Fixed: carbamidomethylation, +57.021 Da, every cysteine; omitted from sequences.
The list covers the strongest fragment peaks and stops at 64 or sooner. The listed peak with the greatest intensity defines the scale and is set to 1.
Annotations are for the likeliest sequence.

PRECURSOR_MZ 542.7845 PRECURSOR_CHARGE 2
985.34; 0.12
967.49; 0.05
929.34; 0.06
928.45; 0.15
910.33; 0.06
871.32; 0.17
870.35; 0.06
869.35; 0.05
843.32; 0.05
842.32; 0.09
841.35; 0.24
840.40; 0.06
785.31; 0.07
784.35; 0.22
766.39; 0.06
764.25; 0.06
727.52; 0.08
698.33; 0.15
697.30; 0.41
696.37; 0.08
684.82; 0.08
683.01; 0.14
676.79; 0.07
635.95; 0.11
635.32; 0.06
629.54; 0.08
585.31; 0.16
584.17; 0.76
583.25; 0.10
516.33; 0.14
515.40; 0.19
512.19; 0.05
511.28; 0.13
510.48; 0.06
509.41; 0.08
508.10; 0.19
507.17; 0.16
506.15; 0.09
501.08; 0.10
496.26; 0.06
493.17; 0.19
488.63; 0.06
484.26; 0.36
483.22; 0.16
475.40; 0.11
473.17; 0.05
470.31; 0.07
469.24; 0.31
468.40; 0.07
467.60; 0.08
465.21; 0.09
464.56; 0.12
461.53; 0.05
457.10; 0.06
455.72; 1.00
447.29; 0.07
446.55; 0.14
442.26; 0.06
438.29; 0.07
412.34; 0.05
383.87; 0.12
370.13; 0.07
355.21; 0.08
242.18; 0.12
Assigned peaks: 242.18 is y2 | 355.21 is y3 | 370.13 is b5-18 | 455.72 is y9-18^2+ | 469.24 is y4 | 470.31 is y4 M+1 | 473.17 is a6 | 483.22 is b6-18 | 493.17 is y10^2+ | 501.08 is b6 | 584.17 is y5 | 585.31 is y5 M+1 | 697.30 is y6 | 698.33 is y6 M+1 | 766.39 is y7-18 | 784.35 is y7 | 785.31 is y7 M+1 | 841.35 is y8 | 842.32 is y8 M+1 | 843.32 is b9 | 910.33 is y9-18 | 928.45 is y9 | 929.34 is y9 M+1 | 967.49 is y10-18 | 985.34 is y10
Call: VGSGSLDNLGR(+10)
Reliability: 99%
Modified residues: a heavy SILAC label on R11
Calculated monoisotopic mass: 1083.5548 Da
Intensity explained: 55%
Cleavages seen: 9 of 10
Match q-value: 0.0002
Protein match: Liprin-alpha-1 (PPFIA1, Q13136)
Location: 664-674
Protein's organism: Homo sapiens
Stretches of unproven order: G10-R11

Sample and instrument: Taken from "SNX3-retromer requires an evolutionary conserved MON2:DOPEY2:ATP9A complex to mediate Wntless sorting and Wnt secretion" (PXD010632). Material from Homo sapiens was analysed. Sample details: strain: RPE-1; material: cell lysate; extract: GFP nanotrap immunoprecipitation; silac channels: GFP (light), GFP-SNX3 (medium), GFP-SNX12 (heavy). Peptides were produced with trypsin as the protease. These are CID spectra acquired on LTQ Orbitrap Velos. Fragment masses are of low resolution, good to about 0.5 m/z.